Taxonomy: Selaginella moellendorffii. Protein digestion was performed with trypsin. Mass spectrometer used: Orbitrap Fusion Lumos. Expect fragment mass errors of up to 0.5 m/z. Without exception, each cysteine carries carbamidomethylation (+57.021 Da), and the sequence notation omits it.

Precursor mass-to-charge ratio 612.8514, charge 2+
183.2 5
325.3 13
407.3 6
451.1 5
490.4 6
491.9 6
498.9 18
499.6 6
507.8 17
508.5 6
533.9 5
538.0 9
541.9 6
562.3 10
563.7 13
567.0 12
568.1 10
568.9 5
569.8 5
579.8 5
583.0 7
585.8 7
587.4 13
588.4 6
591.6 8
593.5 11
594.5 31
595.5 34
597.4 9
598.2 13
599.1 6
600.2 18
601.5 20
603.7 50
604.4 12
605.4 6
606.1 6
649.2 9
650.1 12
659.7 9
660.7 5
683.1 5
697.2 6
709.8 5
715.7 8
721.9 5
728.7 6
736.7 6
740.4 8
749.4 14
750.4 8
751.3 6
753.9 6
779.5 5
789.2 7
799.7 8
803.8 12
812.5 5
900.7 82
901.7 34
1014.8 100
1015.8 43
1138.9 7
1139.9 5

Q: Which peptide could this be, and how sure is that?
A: PINPTDLVSIR 0.98

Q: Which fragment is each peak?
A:
803.8,y7
900.7,y8
451.1,y8(2+)
1014.8,y9
507.8,y9(2+)
325.3,b3
603.7,p-18(2+)
901.7,y8 isotope
1015.8,y9 isotope

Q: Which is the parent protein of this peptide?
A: Enoyl reductase (ER) domain-containing protein (SELMODRAFT_268645, D8SHQ7), residues 44 to 54.